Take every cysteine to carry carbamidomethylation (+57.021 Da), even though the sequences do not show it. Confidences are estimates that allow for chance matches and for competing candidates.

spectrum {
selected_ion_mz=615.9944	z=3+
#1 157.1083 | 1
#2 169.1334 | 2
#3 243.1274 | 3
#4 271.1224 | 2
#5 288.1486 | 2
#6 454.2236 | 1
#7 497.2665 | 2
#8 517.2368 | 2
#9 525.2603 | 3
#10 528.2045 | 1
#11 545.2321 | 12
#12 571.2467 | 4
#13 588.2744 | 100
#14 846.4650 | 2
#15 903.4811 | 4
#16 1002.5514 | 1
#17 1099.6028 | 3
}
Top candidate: CTATSLIPVGPIQWFR (high)
Modifications: only the fixed ones
Molecular formula: C85H132N22O22S
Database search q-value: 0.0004
Source protein: Tyrosine-protein phosphatase non-receptor type substrate 1 (SIRPA, P78324)
Protein's organism: Homo sapiens
Fragment annotation: 157.1083 is y1-H2O, 846.4650 is y6, 903.4811 is y7, 1002.5514 is y8, 1099.6028 is y9

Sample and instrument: The material is from Homo sapiens. Sample conditions: material: cerebrospinal fluid. Peptides were produced with trypsin as the protease. Instrument: Q Exactive. Charge deconvolution was applied to those fragments whose charge was readable.